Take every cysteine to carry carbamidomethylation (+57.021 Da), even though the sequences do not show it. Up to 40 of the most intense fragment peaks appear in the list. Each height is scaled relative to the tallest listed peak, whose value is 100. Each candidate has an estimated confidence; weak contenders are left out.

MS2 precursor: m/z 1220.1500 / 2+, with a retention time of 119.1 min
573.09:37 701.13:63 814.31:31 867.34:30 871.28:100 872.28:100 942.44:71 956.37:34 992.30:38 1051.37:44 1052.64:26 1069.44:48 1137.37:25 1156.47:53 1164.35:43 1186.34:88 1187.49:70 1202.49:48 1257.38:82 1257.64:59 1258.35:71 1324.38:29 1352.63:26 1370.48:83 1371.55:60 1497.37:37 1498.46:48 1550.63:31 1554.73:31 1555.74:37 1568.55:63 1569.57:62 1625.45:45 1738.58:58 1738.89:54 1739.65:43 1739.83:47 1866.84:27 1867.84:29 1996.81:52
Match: DVLLDETVAILADEAGLQEGVLR
P(correct): 0.90
PTMs: none
Formula: C106H179N27O38
Calculated monoisotopic mass: 2438.2904 Da
Intensity explained: 64%
Backbone bonds with an ion: 10 of 22
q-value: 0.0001
Protein match: Carboxy terminal-processing peptidase (HLI17_14540, A0A7Y2R597)
Neutral mass: 2438.285 Da
Annotated peaks: 573.09 y5; 701.13 y6; 814.31 y7; 867.34 b8-H2O; 871.28 y8; 942.44 y9 or y18 2+; 956.37 b9; 1051.37 b10-H2O; 1069.44 b10; 1164.35 b11-H2O; 1186.34 y11; 1187.49 y11 13C; 1257.38 y12; 1352.63 y13-H2O; 1370.48 y13; 1371.55 y13 13C; 1497.37 b14; 1550.63 b15-H2O; 1554.73 y15; 1555.74 y15 13C; 1568.55 b15; 1569.57 b15 13C; 1625.45 b16; 1738.58 b17; 1866.84 b18 or y18-NH3

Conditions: The sample was sourced from Rhizobium cf. leguminosarum. Conditions of this sample: material: whole cell lysate; treatment: sulfoquinovose. Digestion was done with trypsin. Setup: LTQ Orbitrap Elite, CID. Fragment masses are of low resolution, good to about 0.5 m/z.